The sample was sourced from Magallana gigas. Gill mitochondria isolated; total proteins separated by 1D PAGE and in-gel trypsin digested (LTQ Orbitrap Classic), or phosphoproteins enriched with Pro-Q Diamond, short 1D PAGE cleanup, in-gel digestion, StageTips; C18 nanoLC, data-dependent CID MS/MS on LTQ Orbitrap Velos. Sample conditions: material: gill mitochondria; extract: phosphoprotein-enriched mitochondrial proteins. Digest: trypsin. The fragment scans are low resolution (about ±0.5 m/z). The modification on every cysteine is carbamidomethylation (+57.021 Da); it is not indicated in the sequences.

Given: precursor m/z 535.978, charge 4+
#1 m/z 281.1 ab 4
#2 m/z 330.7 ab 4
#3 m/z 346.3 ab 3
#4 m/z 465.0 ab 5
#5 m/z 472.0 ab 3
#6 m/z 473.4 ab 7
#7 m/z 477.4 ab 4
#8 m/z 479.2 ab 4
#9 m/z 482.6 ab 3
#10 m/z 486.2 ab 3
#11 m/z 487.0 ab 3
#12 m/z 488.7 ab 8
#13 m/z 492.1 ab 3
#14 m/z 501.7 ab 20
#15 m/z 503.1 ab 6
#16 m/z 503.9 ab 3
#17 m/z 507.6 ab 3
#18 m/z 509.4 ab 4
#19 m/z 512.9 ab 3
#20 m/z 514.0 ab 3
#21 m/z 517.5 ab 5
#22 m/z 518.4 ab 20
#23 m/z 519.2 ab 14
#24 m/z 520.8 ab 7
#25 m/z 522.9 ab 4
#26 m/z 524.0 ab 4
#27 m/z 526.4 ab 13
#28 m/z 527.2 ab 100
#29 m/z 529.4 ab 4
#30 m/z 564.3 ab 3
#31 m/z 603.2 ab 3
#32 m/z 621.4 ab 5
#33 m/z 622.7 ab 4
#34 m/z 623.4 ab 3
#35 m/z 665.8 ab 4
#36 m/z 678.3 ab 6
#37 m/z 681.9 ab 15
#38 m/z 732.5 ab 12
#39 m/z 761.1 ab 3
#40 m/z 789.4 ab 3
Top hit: SANKKEDEDDDDTGGSMAQK (prob. 99%)
Modified residues: none | Calculated mass: 2139.8862 Da | Bond coverage: 7 of 19 | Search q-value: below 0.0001 | Precursor neutral mass: 2139.883 Da
Ion assignments: 346.3 = y3, 477.4 = y4, 529.4 = b5, 564.3 = y5, 621.4 = y6, 678.3 = y7, 681.9 = b12^2, 732.5 = b13^2